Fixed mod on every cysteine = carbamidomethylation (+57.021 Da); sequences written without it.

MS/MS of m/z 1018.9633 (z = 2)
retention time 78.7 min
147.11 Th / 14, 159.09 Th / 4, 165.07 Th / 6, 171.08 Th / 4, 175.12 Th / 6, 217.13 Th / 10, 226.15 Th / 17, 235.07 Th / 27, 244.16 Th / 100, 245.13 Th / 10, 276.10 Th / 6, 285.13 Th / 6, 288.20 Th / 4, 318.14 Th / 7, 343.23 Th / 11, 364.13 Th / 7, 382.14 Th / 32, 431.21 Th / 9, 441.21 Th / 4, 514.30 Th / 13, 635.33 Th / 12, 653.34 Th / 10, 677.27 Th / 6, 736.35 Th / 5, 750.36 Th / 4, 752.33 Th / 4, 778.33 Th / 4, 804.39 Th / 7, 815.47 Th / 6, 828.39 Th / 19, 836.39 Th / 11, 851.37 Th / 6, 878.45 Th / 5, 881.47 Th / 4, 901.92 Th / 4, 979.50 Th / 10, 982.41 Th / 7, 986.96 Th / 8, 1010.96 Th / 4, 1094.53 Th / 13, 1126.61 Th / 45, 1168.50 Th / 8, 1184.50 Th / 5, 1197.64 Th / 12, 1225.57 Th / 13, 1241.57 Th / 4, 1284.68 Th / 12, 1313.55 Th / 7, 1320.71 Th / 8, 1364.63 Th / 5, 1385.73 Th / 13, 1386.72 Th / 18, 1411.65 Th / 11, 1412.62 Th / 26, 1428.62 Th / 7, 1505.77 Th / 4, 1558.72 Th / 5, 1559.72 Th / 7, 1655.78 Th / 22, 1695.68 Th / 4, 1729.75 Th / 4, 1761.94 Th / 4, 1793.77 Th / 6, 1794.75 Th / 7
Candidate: M[Oxidation]SFPFWMDTKDYEVPK (0.99)
PTMs: oxidation on M1 | Bond coverage: 13 of 15 | Protein match: Uncharacterized protein (A0A7M7IX93) | Organism: Nasonia vitripennis | Neutral mass: 2035.912 Da
Fragment annotation:
y1: 147.11
W immonium: 159.09
b2-CH4SO: 171.08
internal FP-CO: 217.13
y2-H2O: 226.15
b2: 235.07
y2: 244.16
internal FP: 245.13
b3-CH4SO: 318.14
y3: 343.23
b3-H2O: 364.13
b3: 382.14
internal PFW: 431.21
y5: 635.33
internal PFWMD: 677.27
y6: 750.36
y13 2+: 828.39
y7: 878.45
y14 2+: 901.92
y8: 979.50
precursor-CH4SO 2+: 986.96
y9: 1094.53
y10: 1225.57
y11: 1411.65
y12: 1558.72
y12 M+1: 1559.72
y13: 1655.78
b14-CH4SO: 1729.75

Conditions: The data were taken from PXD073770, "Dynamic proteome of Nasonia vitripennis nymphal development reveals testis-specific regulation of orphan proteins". This one is from Nasonia vitripennis. Digestion: trypsin. The mass spectrometer used for acquisition was Q Exactive HF.